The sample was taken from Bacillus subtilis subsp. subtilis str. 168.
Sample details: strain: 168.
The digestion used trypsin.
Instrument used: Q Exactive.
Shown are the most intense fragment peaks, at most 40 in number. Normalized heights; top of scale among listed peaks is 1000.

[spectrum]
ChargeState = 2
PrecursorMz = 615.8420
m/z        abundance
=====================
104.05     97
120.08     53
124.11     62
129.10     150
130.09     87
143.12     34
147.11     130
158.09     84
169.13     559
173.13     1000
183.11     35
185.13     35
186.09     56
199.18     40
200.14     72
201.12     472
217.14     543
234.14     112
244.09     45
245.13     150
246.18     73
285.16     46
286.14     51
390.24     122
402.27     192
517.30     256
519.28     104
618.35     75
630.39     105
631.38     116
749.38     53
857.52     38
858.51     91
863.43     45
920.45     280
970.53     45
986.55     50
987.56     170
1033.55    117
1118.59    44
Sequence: IMENLLN[Deamidated]GVVK
Conf.: 0.99
Alternatives: none found
Theoretical neutral mass: 1229.6690 Da; Precursor mass error: +0.4 ppm; Organism: Bacillus subtilis
Peak assignments: 147.11 is y(1)+, 246.18 is y(2)+, 402.27 is y(4)+, 517.30 is y(5)+, 630.39 is y(6)+, 857.52 is y(8)+, 986.55 is y(9)+, 245.13 is b(2)+, 129.10 is y(1)-H2O+, 130.09 is y(1)-NH3+, 217.14 is a(2)+, 286.14 is internal-LN[Deamidated]G, 104.05 is immonium M